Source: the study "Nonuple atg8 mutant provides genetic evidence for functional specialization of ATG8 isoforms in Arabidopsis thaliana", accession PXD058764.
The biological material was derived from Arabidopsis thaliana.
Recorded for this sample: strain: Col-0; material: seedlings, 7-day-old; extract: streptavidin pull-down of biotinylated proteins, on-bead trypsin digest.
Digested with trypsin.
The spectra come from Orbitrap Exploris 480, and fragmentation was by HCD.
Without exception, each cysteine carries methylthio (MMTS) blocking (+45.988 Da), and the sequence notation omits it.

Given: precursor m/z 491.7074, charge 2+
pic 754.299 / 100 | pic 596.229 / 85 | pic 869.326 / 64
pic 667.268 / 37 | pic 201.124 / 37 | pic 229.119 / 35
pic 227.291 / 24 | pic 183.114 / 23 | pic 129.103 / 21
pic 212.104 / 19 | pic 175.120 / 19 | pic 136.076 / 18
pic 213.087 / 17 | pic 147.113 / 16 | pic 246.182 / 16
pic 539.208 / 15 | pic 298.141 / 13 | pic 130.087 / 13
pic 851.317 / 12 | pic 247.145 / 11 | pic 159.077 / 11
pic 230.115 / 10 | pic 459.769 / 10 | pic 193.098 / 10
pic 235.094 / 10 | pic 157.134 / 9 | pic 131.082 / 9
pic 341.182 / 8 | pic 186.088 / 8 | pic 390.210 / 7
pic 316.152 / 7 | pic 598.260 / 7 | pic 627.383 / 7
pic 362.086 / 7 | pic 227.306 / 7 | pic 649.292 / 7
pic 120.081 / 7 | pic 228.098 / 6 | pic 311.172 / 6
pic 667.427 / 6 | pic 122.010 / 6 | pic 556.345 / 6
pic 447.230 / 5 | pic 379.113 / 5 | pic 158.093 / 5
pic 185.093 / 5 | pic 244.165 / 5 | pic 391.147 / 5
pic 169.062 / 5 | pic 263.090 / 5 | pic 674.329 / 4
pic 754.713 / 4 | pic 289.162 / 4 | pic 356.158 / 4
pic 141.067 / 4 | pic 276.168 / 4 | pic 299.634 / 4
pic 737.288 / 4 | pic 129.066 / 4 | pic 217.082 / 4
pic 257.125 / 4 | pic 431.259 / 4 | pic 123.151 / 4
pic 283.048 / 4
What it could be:
* LDSAGCNTR: firm, 99%
Mods: only the fixed ones
Theoretical neutral mass: 981.4008 Da
Bonds covered: 8 of 8
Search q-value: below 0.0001
Observed mass: 981.400 Da
Marked peaks: {"129.066": "AG internal", "131.082": "SA-CO internal", "141.067": "SA-H2O internal", "158.093": "y1-NH3", "159.077": "SA internal", "175.120": "y1", "201.124": "a2", "229.119": "b2", "276.168": "y2", "298.141": "b3-H2O", "316.152": "b3", "390.210": "y3", "539.208": "y4", "596.229": "y5", "667.268": "y6", "754.299": "y7", "851.317": "y8-H2O", "869.326": "y8"}